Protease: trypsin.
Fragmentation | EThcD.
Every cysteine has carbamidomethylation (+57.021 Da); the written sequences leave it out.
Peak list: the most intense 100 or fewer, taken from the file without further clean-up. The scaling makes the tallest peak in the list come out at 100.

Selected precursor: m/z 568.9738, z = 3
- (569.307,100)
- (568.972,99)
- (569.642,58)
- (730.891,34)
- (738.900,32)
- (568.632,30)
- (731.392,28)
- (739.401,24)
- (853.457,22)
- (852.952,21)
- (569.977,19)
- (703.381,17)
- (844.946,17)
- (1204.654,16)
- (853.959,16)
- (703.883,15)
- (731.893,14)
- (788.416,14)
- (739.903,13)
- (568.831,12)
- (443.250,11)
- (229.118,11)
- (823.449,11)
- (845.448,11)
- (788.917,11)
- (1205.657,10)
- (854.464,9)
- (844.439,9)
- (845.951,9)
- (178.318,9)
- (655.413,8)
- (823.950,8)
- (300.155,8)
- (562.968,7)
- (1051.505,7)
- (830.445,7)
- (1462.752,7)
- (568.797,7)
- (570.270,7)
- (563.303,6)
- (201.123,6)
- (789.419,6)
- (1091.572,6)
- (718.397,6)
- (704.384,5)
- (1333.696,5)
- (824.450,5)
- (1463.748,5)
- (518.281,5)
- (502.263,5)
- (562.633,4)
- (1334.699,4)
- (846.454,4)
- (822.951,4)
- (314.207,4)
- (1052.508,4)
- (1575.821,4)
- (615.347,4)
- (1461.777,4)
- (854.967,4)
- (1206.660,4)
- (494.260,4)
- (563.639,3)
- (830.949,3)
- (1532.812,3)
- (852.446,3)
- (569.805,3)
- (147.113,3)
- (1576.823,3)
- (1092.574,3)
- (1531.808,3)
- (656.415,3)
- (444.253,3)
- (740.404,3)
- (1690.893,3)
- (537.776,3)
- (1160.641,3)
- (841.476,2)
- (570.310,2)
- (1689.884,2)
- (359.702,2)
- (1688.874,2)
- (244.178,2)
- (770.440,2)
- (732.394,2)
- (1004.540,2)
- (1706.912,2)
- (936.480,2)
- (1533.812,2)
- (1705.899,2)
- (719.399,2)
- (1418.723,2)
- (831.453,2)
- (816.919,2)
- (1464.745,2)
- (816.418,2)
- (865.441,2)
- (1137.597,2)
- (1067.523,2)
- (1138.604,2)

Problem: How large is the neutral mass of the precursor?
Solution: Using (m/z − 1.00728) × 3, the mass is 1703.900 Da.

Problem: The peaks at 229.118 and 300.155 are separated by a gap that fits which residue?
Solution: The peaks are 71.037 apart, matching alanine (A) with residue mass 71.037.

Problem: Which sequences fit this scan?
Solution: DIAPLKDAYSIEELK
How sure: very high, 99%

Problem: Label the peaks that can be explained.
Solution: 147.11 (y1), 201.12 (a2), 229.12 (b2), 244.18 (z2), 300.16 (b3), 359.70 (y6(2+)), 494.26 (b9(2+)), 502.26 (z4), 518.28 (y4), 537.78 (b10(2+)), 562.97 (parent-H2O(3+)), 563.30 (parent-H2O(3+) iso1), 563.64 (parent-H2O(3+) iso2), 568.97 (parent(3+)), 569.31 (parent(3+) iso1), 569.64 (parent(3+) iso2), 569.98 (parent(3+) iso3), 615.35 (z5), 655.41 (c6), 656.42 (c6 iso1), 703.38 (y12(2+)), 703.88 (y12(2+) iso1), 704.38 (y12(2+) iso2), 718.40 (y6), 719.40 (y6 iso1), 730.89 (z13(2+)), 731.39 (z13(2+) iso1), 731.89 (z13(2+) iso2), 732.39 (z13(2+) iso3), 738.90 (y13(2+)), 739.40 (y13(2+) iso1), 739.90 (y13(2+) iso2), 740.40 (y13(2+) iso3), 770.44 (c7), 788.42 (c14(2+)), 788.92 (c14(2+) iso1), 789.42 (c14(2+) iso2), 852.95 (parent(2+)), 853.46 (parent(2+) iso1), 853.96 (parent(2+) iso2), 854.46 (parent(2+) iso3), 865.44 (z7), 936.48 (z8), 1004.54 (c9), 1051.51 (z9), 1052.51 (z9+H), 1067.52 (y9), 1091.57 (c10), 1092.57 (c10 iso1), 1204.65 (c11), 1205.66 (c11 iso1), 1206.66 (c11 iso2), 1333.70 (c12), 1334.70 (c12 iso1), 1461.78 (z13+H), 1462.75 (c13), 1463.75 (c13 iso1), 1464.75 (c13 iso2), 1575.82 (c14), 1576.82 (c14 iso1)

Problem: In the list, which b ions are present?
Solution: b2, b3, b9 and b10.

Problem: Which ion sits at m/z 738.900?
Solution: m/z 738.900 is labelled y13(2+), which refers to the last 13 residues (APLKDAYSIEELK), charge 2+.

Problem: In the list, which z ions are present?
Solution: z2, z4, z5, z7, z8, z9 and z13.